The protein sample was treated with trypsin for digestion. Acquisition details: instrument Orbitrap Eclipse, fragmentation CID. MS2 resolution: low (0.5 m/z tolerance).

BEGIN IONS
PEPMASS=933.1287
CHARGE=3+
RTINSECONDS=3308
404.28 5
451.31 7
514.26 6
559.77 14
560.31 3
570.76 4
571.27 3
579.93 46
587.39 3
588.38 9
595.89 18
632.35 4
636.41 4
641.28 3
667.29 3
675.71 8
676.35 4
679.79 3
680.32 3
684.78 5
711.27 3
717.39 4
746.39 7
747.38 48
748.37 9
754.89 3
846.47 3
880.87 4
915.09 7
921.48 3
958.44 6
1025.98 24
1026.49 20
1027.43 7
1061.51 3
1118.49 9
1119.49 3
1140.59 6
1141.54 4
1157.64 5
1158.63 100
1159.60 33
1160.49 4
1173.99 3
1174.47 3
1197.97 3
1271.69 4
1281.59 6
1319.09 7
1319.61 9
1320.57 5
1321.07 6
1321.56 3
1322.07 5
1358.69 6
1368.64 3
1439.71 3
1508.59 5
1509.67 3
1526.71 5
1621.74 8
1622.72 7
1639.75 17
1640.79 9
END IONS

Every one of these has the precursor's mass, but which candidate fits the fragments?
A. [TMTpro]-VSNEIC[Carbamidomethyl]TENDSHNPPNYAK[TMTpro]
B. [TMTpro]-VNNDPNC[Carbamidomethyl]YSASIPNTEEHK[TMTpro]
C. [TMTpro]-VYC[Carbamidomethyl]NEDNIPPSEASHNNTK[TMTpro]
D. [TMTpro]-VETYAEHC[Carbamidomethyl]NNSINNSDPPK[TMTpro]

B, [TMTpro]-VNNDPNC[Carbamidomethyl]YSASIPNTEEHK[TMTpro]. Count of matched b and y ions: 4 for A, 25 for B, 4 for C and 4 for D.

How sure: confident, 99%
Annotated peaks: b1 at 404.28, y1 at 451.31, b7²⁺ at 559.77, y7²⁺ at 579.93, y2 at 588.38, b3 at 632.35, y8²⁺ at 636.41, b9-H2O²⁺ at 675.71, y9²⁺ at 679.79, b9²⁺ at 684.78, b10-H2O²⁺ at 711.27, y3 at 717.39, b4 at 747.38, b4+i at 748.37, y4 at 846.47, b6 at 958.44, y15²⁺ at 1025.98, y6 at 1061.51, b7 at 1118.49, b7+i at 1119.49, y7 at 1158.63, y7+i at 1159.60, b18²⁺ at 1173.99, y8 at 1271.69, b8 at 1281.59, y9 at 1358.69, b9 at 1368.64, b10 at 1439.71, b11 at 1526.71, b12-H2O at 1621.74, b12 at 1639.75, b12+i at 1640.79